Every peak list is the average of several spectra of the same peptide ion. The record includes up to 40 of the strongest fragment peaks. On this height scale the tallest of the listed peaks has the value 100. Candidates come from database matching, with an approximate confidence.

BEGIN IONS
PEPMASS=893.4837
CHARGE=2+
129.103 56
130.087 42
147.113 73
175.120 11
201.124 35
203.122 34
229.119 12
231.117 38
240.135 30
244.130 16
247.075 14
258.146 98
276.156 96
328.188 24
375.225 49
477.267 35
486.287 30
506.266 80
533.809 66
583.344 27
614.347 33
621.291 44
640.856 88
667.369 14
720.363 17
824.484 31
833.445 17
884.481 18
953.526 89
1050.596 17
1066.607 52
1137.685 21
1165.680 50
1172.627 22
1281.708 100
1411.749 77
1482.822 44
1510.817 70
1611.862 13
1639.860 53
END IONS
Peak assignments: 147.113 = y(1), 276.156 = y(2), 375.225 = y(3), 506.266 = y(4), 621.291 = y(5), 720.363 = y(6), 833.445 = y(7), 1172.627 = y(10), 231.117 = b(2), 486.287 = b(4), 614.347 = b(5), 824.484 = b(7), 953.526 = b(8), 477.267 = b(8) 2+, 1066.607 = b(9), 533.809 = b(9) 2+, 1165.680 = b(10), 583.344 = b(10) 2+, 640.856 = b(11) 2+, 1411.749 = b(12), 1510.817 = b(13), 1639.860 = b(14), 129.103 = y(1)-H2O, 130.087 = y(1)-NH3, 258.146 = y(2)-H2O, 203.122 = a(2), 1137.685 = a(10), 1482.822 = a(13), 1611.862 = a(14), 884.481 = parent-H2O 2+, 201.124 = internal VE-CO, 229.119 = internal VE, 247.075 = internal DM, 328.188 = internal LVD, 667.369 = internal PLELVD
Proposed sequence: MVVRQPLELVDMVEK
Confidence: almost certain, 99%
PTMs: none | Calculated monoisotopic mass: 1784.9529 Da | Intensity explained: 90% | Bonds covered: 11 of 14 | Protein's organism: Escherichia coli | Order not fixed by the main ion series: M1-V2, V3-R4, P6-L7

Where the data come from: In terms of species, the sample is from Escherichia coli. Spectra were acquired by HCD fragmentation.